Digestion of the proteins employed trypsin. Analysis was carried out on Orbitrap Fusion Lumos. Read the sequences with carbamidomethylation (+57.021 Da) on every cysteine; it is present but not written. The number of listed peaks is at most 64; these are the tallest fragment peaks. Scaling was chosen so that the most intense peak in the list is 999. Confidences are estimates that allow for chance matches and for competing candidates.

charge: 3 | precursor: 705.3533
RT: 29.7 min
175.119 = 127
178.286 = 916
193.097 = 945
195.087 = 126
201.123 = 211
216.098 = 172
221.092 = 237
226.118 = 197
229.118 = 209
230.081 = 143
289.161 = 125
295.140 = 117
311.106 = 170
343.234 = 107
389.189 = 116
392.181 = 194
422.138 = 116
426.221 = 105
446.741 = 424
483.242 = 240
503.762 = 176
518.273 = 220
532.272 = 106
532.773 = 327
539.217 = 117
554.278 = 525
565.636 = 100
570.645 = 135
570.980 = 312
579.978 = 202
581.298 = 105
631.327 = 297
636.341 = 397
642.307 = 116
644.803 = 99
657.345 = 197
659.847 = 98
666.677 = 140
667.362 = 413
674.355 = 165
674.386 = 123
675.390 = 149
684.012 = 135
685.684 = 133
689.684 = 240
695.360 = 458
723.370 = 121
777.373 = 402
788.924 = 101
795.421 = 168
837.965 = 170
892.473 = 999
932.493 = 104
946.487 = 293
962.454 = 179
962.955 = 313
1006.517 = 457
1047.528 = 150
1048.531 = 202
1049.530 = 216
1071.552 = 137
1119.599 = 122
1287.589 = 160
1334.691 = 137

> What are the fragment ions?
y9 = 892.473, y6 = 554.278, y10 = 1006.517, y9^2+ = 446.741, y7 = 667.362, y5 = 483.242, a2 = 201.123, b2 = 229.118, b3 = 392.181, y10^2+ = 503.762, y8 = 795.421, y13 = 1334.691, y1 = 175.119, y3 = 289.161, y11 = 1119.599, y14-17^2+ = 723.370, b4 = 539.217, y4 = 426.221

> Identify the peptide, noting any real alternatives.
1) VEYM[+15.9949]LQSQINPQLAGHGGR, probability 99%

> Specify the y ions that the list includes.
y1, y3, y4, y5, y6, y7, y8, y9, y10, y11 and y13.

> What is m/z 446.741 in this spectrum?
At m/z 446.741 the ion is y9^2+, which denotes the last 9 residues (PQLAGHGGR), charge 2+.

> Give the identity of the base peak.
That's y9 at m/z 892.473, in other words the last 9 residues (PQLAGHGGR), charge 1+.